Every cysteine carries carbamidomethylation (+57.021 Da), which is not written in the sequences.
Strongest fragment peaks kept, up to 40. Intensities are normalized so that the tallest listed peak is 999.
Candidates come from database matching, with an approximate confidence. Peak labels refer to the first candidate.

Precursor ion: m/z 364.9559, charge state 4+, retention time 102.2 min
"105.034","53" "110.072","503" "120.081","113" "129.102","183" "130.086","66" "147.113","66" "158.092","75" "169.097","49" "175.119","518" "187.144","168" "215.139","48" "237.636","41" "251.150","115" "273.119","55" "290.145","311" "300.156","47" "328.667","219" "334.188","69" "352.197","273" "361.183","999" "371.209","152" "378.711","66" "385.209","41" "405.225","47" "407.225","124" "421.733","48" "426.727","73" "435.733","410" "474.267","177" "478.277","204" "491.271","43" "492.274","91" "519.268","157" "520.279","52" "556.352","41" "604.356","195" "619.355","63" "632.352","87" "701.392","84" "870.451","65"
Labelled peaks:
361.18  y3
175.12  y1
110.07  immonium H
435.73  b9(2+)
290.15  y2
352.20  b3
474.27  y4
187.14  a2
519.27  internal PAVHGG
407.23  b8(2+)
251.15  internal LH
492.27  b10(2+)
701.39  y7
158.09  y1-NH3
426.73  b9-H2O(2+)
334.19  b3-H2O
378.71  b7(2+)
870.45  b9
619.36  b6
273.12  y2-NH3
169.10  internal PA
215.14  b2
405.23  internal HPAV
300.16  internal LAD
237.64  y4(2+)
Candidate peptides: {"TLHPAVHGGILADR": 0.99}
Formula: C64H105N21O18 | Calculated monoisotopic mass: 1455.7946 Da | Error: -0.1 ppm | Matched intensity: 75% | Bond coverage: 10 of 13 | Protein match: Bifunctional purine biosynthesis protein PurH (purH, P67543) | Residues: 64-77 | Taxon: Staphylococcus aureus | Order not fixed by the main ion series: T1-L2, P4-V6

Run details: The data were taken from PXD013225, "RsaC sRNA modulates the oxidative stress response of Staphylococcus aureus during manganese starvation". The biological source of the sample is Staphylococcus aureus. Proteolysis was carried out with trypsin.